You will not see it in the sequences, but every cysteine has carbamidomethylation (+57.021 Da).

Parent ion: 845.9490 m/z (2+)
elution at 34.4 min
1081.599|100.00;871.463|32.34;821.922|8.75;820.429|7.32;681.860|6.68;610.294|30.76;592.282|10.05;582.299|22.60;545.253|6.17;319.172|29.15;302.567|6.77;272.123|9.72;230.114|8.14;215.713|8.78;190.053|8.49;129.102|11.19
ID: TGAVSGHPLPAGLVDGSR
Certainty: highly likely
Not ruled out: -
PTMs: none
Molecular formula: C72H119N23O24
Theoretical neutral mass: 1689.8798 Da
Explained intensity: 84%
Cleavages seen: 5 of 17
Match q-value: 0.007
Neutral mass: 1689.883 Da
Matched peaks: 1081.599: y11+ | 871.463: y9+ | 610.294: b7+ | 319.172: y3+ | 582.299: a7+ | 592.282: b7-H2O+ | 272.123: int. VDG | 230.114: b3+ | 820.429: b9+ | 681.860: y14++

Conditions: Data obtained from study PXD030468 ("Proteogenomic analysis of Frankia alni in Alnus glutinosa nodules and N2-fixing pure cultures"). Sample species: Frankia alni. The sample: strain: ACN14a. The sample was digested using trypsin. The mass spectrometer was Q Exactive HF.